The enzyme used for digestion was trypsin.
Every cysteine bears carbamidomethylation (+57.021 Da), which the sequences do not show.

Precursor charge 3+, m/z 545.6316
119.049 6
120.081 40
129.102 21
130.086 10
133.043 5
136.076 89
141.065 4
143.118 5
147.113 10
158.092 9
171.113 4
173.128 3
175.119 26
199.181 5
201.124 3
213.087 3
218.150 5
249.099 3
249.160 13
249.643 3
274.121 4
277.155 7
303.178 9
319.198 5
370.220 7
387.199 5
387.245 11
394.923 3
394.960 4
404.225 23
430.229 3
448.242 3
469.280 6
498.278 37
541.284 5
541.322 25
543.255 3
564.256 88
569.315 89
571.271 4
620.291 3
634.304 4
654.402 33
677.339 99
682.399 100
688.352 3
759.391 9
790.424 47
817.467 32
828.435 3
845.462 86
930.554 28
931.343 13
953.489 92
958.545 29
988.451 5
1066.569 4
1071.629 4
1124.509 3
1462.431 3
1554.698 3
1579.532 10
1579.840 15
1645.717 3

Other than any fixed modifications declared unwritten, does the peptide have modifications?
No, there is none to report.

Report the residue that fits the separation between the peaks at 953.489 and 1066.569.
It works out to 113.080, which fits leucine or isoleucine (L/I) (residue mass 113.084).

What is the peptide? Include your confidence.
RVNQAIYLLCTGAR
Confidence: firm
Runners-up: nothing close

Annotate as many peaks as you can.
682.40 = b6+, 677.34 = y6+, 953.49 = y8+, 569.32 = b5+, 136.08 = Y immonium, 564.26 = y5+, 845.46 = b7+, 790.42 = y7+, 120.08 = b2-NH3++, 498.28 = b4+, 654.40 = a6+, 817.47 = a7+, 958.55 = b8+, 930.55 = a8+, 175.12 = y1+, 541.32 = a5+, 404.23 = y4+, 249.16 = internal IY-CO, 158.09 = y1-NH3+, 303.18 = y3+, 370.22 = b3+, 277.16 = internal IY, 387.20 = y4-NH3+, 133.04 = C(cam) immonium, 274.12 = y5-NH3++, 1066.57 = y9+, 1071.63 = b9+, 828.44 = b7-NH3+, 249.64 = b4++

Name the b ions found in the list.
b3, b4, b5, b6, b7, b8 and b9.

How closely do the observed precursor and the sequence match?
Calculation gives m/z 545.6314, hence an error of +0.4 ppm.

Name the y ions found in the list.
y1, y3, y4, y5, y6, y7, y8 and y9.

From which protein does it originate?
Putative 40s ribosomal protein S5 (G4V605), residues 136 to 149.